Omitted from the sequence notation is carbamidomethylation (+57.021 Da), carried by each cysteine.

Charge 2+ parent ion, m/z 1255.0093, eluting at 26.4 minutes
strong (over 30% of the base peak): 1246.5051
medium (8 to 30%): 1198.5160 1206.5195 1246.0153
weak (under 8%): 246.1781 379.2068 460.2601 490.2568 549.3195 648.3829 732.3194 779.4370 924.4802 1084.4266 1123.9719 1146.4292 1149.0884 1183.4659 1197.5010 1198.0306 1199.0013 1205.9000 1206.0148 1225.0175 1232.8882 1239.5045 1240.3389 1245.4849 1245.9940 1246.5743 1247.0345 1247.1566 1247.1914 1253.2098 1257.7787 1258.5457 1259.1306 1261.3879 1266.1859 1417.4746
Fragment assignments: 1246.5051 -> parent-NH3++ | 1246.0153 -> parent-H2O++ | 1206.5195 -> parent-H3PO4++ isotope | 1206.0148 -> parent-H3PO4++ | 379.2068 -> b3 | 549.3195 -> b5 | 460.2601 -> b4-H2O | 246.1781 -> y2 | 490.2568 -> y4 | 648.3829 -> b6 | 1417.4746 -> y11
Candidates:
#1 QHLVAVEEDAES[+79.9663]EDEEEEDVK, 55%
Measured neutral mass: 2508.004 Da

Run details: This one is from Homo sapiens. Conditions of this sample: strain: HEK293T; material: cell lysate; extract: TiO2 phosphopeptide enrichment. Proteins were proteolysed with trypsin.